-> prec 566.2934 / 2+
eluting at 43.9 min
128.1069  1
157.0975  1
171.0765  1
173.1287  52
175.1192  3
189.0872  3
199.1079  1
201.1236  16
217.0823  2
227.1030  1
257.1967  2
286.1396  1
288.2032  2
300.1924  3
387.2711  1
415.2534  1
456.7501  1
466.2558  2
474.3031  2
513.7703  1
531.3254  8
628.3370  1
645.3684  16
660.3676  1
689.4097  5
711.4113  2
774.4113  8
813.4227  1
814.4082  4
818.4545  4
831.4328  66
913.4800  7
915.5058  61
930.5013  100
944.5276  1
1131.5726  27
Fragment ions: 915.5058 is y7 | 1131.5726 is p | 689.4097 is y5 | 818.4545 is y6 | 189.0872 is a2 | 217.0823 is b2 | 513.7703 is y8-H2O^2+ | 286.1396 is a3
First choice: SEPESIRKW [0.90]
Modifications: none
Chemical formula: C50H78N14O16
Intensity explained: 26%
Species: Homo sapiens
Further peaks fit a co-eluting peptide: TVVGENGSVLR/2 at m/z 565.81, with 175.1192 is y1 | 201.1236 is b2 | 288.2032 is y2 | 300.1924 is b3 | 387.2711 is y3 | 474.3031 is y4 | 531.3254 is y5 | 645.3684 is y6 | 774.4113 is y7 | 831.4328 is y8 | 930.5013 is y9

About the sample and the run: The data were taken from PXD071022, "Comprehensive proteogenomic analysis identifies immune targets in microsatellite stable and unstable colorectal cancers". Taxon: Homo sapiens. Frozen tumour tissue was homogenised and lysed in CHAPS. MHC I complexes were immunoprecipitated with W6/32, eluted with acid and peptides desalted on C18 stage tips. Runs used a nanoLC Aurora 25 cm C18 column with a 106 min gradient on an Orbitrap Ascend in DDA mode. Experimental condition: material: primary tumor tissue (colon); clinical group: colorectal adenocarcinoma; extract: HLA class I peptides (W6/32 immunoprecipitation). Enzyme field: none; sample not digested. Mass spectrometer: Orbitrap Ascend.